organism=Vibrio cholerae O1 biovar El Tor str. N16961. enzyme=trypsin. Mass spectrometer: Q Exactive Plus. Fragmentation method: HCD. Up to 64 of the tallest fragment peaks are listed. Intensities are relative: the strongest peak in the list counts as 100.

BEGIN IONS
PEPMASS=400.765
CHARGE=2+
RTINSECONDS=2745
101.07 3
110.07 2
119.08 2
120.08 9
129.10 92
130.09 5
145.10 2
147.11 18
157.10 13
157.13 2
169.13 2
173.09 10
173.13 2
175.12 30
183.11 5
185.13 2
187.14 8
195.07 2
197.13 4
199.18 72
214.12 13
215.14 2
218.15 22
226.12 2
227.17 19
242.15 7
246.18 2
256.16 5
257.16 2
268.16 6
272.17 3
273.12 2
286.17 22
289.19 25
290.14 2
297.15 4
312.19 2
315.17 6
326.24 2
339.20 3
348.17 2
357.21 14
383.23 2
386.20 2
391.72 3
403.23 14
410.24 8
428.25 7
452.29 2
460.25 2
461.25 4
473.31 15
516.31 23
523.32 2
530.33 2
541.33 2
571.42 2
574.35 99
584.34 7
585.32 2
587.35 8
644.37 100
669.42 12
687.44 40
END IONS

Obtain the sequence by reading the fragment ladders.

Precursor m/z = 400.765, charge = 2+, neutral mass = 799.515 Da.

y series, C-terminal residue first, counted from water plus a proton (19.018):
y1 147.11: +128.09 = K
y2 218.15: +71.04 = A
y3 289.19: +71.04 = A
y5 473.31: +184.12 = perhaps A + L/I (order unknown)
y6 574.35: +101.04 = T
y7 687.44: +113.09 = L/I
Beyond the last y ion, up to the whole peptide (MH+): 113.08 = L/I

From these steps alone: LLT[gap 184.12]AAK. Any L could be I.

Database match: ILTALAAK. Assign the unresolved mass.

184.12 Da is AL, whose residues add up to 184.121.
Peptide mass: 799.517 Da (calculated).

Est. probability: 99%
Assigned peaks: 574.35 -> y6; 129.10 -> y1-H2O; 199.18 -> a2; 687.44 -> y7; 289.19 -> y3; 286.17 -> int(LTA); 218.15 -> y2; 227.17 -> b2; 147.11 -> y1; 473.31 -> y5; 357.21 -> int(TALA); 669.42 -> y7-H2O; 173.09 -> int(TA); 187.14 -> int(LT-CO); 268.16 -> int(LTA-H2O); 130.09 -> y1-NH3; 256.16 -> int(ALA); 197.13 -> int(LT-H2O); 145.10 -> int(TA-CO); 185.13 -> int(AL); 215.14 -> int(LT); 157.13 -> int(AL-CO)